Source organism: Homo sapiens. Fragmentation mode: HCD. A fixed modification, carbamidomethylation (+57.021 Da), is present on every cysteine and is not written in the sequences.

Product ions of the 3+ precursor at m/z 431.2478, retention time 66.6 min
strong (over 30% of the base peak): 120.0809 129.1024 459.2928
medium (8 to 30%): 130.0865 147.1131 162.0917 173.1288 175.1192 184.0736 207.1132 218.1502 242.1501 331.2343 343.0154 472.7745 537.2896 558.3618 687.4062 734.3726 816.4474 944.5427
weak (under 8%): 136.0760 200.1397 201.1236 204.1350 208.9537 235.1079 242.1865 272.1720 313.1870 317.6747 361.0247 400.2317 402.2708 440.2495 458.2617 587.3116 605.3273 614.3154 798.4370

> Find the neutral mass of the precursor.
The value is 1290.722 Da, the product of (m/z − 1.00728) and 3.

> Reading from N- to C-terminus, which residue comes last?
K, lysine.

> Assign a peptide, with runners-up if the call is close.
FSLKEEVGALAK [secure]

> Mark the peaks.
120.08: F immonium | 129.10: y1-18 | 130.09: y1-17 | 147.11: y1 | 200.14: y2-18 | 201.12: y2-17 | 207.11: a2 | 218.15: y2 | 235.11: b2 | 242.15: int(GAL) | 242.19: int(LK) | 313.19: int(GALA) | 331.23: y3 | 402.27: y4 | 458.26: int(SLKE) | 459.29: y5 | 472.77: y9^2 | 558.36: y6 | 605.33: b5 | 687.41: y7 | 734.37: b6 | 798.44: y8-18 | 816.45: y8 | 944.54: y9

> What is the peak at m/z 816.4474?
m/z 816.4474 = y8; the last 8 residues (EEVGALAK), charge 1+.